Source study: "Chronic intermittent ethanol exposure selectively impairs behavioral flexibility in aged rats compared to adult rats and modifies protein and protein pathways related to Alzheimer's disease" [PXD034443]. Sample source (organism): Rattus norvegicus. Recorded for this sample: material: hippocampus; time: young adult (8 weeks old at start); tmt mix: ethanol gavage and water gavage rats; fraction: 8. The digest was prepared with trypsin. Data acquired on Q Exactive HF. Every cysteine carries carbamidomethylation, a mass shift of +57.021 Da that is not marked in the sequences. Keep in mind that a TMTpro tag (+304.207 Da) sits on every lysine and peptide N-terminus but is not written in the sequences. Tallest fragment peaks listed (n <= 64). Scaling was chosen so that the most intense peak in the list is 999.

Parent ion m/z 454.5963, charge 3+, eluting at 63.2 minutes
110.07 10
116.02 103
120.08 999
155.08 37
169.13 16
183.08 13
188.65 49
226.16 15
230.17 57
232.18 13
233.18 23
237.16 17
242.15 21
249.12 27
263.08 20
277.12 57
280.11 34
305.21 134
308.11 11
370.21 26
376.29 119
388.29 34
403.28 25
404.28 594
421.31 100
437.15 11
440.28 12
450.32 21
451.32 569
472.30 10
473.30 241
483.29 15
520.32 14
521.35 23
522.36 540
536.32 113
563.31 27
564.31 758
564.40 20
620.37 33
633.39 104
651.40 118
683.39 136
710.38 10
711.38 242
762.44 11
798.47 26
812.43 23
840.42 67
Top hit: MAGFEAK [0.90]
Modified residues: only the fixed ones; Chemical formula: C49[13C]14H102N10[15N]4O16S; Calculated mass: 1360.7670 Da; Precursor mass error: +0.0 ppm; Intensity explained: 69%; Bond coverage: 4 of 6; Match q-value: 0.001; Taxon: Rattus norvegicus; Observed mass: 1360.767 Da; Order not shown by the fragments: M1-G3
Identified fragments:
- 451.32: y1
- 226.16: y1^2
- 522.36: y2
- 651.40: y3
- 798.47: y4
- 564.31: b3
- 711.38: b4
- 840.42: b5
- 633.39: y3-18
- 536.32: a3
- 683.39: a4
- 812.43: a5
- 249.12: int FE-28
- 277.12: int FE
- 120.08: immonium F
- 305.21: cleaved tag